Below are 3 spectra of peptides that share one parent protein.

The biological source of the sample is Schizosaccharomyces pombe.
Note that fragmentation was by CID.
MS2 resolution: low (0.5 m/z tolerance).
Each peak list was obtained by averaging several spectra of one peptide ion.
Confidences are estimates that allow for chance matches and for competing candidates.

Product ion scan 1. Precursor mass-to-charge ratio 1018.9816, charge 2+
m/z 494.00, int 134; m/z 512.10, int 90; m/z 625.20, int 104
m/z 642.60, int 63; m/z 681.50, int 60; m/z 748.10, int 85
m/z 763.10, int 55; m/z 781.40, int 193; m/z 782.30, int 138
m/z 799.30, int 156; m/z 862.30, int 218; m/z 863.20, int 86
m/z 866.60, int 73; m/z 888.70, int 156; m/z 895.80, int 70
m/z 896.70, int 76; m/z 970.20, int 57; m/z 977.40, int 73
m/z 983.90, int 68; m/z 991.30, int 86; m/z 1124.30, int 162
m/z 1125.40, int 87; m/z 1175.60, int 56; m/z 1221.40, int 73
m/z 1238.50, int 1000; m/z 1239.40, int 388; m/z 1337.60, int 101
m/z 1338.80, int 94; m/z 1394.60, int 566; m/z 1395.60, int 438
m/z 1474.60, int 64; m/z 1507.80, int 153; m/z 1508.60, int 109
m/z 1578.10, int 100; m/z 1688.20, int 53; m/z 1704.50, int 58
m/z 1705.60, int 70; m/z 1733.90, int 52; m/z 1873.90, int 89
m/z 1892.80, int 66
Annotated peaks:
748.10 y6
862.30 y7 +N
1124.30 y9 +VY
1238.50 y10 +N
1337.60 y11 +V
1394.60 y12 +G
1507.80 y13 +L
799.30 b8
1175.60 b11 +NVY
1474.60 b14 +NNA
1704.50 b16 +DD
1221.40 y10-17
512.10 b5-18
625.20 b6-18
781.40 b8-18
1873.90 b17-17
863.20 y7 iso1
1125.40 y9 iso1
1239.40 y10 iso1
1395.60 y12 iso1
1705.60 b16 iso1
Candidate peptides:
1) EDLTALGVNVYNNADDWK 0.99

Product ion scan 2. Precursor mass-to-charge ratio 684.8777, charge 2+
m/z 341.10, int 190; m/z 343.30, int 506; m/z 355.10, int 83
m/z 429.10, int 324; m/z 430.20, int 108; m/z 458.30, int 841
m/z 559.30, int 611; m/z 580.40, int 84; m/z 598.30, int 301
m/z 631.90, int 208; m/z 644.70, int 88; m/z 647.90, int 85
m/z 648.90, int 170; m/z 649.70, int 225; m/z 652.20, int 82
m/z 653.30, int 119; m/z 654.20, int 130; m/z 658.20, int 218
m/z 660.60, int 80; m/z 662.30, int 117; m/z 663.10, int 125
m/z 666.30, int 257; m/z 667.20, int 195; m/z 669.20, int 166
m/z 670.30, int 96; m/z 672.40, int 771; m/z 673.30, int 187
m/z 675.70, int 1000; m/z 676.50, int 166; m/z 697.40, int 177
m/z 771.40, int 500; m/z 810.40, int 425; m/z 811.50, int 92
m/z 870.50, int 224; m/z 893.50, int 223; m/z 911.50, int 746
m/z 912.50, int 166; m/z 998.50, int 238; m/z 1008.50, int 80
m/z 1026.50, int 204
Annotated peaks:
343.30 y3 +PAR
458.30 y4 +D
559.30 y5 +T
672.40 y6 +L
771.40 y7 +V
870.50 y8 +V
998.50 y9 +Q
598.30 b6
697.40 b7 +V
810.40 b8 +L
911.50 b9 +T
1026.50 b10 +D
893.50 b9-18
1008.50 b10-18
675.70 parent-18^2+
673.30 y6 iso1
811.50 b8 iso1
912.50 b9 iso1
Candidate peptides:
1) GVDVQVVLTDPAR 0.99

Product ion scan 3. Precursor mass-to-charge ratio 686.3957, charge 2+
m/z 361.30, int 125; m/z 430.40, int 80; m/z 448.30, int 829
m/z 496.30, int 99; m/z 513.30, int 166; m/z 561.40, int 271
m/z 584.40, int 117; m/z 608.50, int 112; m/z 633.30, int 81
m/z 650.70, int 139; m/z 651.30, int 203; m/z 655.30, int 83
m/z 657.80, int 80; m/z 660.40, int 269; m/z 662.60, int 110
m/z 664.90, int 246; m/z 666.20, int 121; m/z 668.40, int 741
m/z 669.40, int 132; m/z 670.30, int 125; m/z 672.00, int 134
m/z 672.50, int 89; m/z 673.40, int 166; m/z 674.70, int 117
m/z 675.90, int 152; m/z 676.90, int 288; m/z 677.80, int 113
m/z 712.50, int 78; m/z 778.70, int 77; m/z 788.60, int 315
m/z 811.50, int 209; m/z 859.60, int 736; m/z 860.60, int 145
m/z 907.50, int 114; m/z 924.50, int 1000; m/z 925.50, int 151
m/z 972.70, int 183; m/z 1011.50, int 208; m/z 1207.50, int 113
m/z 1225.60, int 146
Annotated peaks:
361.30 y3 +TLK
448.30 y4 +S
561.40 y5 +I
660.40 y6 +V
788.60 y7 +Q
859.60 y8 +A
972.70 y9 +L
608.50 y11^2+ +DQ
513.30 b5
584.40 b6 +A
712.50 b7 +Q
811.50 b8 +V
924.50 b9 +I
1011.50 b10 +S
1225.60 b12 +TL
496.30 b5-17
907.50 b9-17
860.60 y8 iso1
925.50 b9 iso1
Candidate peptides:
1) GVDQLAQVISTLK 0.99

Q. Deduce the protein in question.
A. Probable thymidylate synthase (SPAC15E1.04, Q9UTI7).

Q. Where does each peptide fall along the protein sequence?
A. GVDVQVVLTDPAR (58-70), EDLTALGVNVYNNADDWK (76-93), GVDQLAQVISTLK (459-471).

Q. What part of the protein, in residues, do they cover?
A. 7% (44 of 625 residues).